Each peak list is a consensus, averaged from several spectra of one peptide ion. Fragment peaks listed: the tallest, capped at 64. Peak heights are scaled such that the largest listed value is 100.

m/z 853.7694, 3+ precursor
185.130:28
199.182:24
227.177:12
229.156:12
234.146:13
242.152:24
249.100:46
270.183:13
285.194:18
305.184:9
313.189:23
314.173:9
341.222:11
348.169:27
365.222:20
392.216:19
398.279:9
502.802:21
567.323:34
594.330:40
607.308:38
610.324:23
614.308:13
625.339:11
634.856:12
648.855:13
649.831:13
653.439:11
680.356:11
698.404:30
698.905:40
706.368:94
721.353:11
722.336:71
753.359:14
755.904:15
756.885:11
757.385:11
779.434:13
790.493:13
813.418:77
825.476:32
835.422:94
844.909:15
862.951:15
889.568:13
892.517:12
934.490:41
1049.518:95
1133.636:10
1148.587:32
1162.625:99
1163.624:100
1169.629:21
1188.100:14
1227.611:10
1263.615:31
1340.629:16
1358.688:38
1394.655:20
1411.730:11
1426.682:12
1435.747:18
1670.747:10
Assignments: y2+ = 234.146; y3+ = 305.184; y4+ = 392.216; y6+ = 607.308; y7+ = 722.336; y8+ = 835.422; y9+ = 934.490; y10+ = 1049.518; y11+ = 1148.587; y12+ = 1263.615; y13+ = 1426.682; y15+ = 1670.747; y22++ = 1188.100; b2+ = 185.130; b3+ = 242.152; b4+ = 313.189; b7+ = 653.439; b8+ = 790.493; b9+ = 889.568; b10++ = 502.802; b11+ = 1133.636; b11++ = 567.323; b12++ = 648.855; b13+ = 1411.730; b13++ = 706.368; b14++ = 755.904; b15++ = 813.418; b16++ = 862.951; a4+ = 285.194; int VDV = 314.173
Proposed peptide: LAGALKVHVDEYDVDVIDSQSASK
Probability correct: 0.99
Alternative assignments: none in contention
Modified residues: none | Matched intensity: 53% | From protein: Alkyl hydroperoxide reductase subunit F (ahpF, P35340) | Position in protein: 269-292 | Species: Escherichia coli | Stretches of unproven order: L1-A2, L5-V7, S19-Q20, S23-K24

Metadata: Taxon: Escherichia coli. Dissociation method: HCD.